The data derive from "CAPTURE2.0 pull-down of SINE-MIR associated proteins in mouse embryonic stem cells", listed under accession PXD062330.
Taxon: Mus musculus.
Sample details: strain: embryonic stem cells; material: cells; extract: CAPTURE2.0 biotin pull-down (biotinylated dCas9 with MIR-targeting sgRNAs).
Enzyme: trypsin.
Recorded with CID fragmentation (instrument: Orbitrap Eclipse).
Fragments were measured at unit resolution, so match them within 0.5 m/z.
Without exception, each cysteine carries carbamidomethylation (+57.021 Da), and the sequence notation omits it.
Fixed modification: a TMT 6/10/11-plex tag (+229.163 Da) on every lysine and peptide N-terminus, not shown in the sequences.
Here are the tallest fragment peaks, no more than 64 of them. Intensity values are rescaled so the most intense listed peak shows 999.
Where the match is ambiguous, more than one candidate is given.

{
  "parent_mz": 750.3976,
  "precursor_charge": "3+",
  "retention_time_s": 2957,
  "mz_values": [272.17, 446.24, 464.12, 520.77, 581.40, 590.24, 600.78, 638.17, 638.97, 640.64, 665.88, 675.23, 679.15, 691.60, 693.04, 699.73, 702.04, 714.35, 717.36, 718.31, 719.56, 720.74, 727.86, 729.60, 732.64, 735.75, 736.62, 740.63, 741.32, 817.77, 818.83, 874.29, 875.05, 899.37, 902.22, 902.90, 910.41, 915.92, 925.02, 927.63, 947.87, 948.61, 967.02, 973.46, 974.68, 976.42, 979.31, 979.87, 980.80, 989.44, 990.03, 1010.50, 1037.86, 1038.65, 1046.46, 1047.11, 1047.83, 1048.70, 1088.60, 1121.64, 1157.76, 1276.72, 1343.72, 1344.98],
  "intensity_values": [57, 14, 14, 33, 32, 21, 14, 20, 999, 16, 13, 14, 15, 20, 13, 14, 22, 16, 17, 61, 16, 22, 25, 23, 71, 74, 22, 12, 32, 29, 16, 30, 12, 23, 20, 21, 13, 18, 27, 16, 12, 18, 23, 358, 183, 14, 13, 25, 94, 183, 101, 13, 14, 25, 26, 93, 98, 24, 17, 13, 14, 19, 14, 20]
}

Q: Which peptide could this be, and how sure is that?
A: {"SETQKEDPFNLTEPR": "firm, 99%"}

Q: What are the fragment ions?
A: b7^2 at 638.97, y8 at 973.46, b13^2 at 989.44, b13-18^2 at 980.80, y2 at 272.17, b6^2 at 581.40, b12^2 at 925.02, y14^2 at 967.02

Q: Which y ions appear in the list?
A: y2, y8 and y14.

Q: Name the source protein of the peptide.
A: Zinc finger protein 281 (Znf281, Q99LI5), residues 615 to 629.

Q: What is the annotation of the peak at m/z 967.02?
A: m/z 967.02 is identified as y14^2, representing the last 14 residues (ETQKEDPFNLTEPR), charge 2+.